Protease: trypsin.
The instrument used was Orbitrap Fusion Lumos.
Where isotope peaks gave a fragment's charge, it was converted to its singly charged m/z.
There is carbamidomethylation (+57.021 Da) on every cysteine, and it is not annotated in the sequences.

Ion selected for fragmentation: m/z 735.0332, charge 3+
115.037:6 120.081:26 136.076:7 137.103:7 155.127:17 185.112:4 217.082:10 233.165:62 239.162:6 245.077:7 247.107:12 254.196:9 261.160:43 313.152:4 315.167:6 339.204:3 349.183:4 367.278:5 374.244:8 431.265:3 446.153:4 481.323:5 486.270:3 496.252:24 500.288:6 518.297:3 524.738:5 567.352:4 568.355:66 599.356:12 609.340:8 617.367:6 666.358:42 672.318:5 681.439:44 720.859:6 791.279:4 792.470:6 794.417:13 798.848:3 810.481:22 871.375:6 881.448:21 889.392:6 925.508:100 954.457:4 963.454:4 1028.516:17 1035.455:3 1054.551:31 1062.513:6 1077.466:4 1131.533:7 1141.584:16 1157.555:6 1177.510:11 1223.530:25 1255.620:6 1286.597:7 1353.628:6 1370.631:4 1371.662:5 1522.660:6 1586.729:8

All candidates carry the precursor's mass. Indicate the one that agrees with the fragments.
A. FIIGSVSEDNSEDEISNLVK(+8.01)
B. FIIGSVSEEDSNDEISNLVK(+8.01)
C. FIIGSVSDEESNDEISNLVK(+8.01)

A = FIIGSVSEDNSEDEISNLVK(+8.01). Ion matches (b and y): 20 for A, 17 for B and 17 for C.

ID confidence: 99%
Peak annotations: immonium F 120.081, y1 155.127, internal SE 217.082, a2 233.165, internal ED 245.077, y2 254.196, b2 261.160, internal ISN 315.167, y3 367.278, b3 374.244, b4 431.265, internal SEDN 446.153, y4 481.323, b5-H2O 500.288, b5 518.297, y5 568.355, b6-H2O 599.356, b6 617.367, y6 681.439, y7-H2O 792.470, y7 810.481, y8 925.508, y18-NH3^2+ 963.454, y19^2+ 1028.516, y9 1054.551, b10 1062.513, b11-H2O 1131.533, y10 1141.584, y11 1255.620, y12-NH3 1353.628, b14 1522.660, y14 1586.729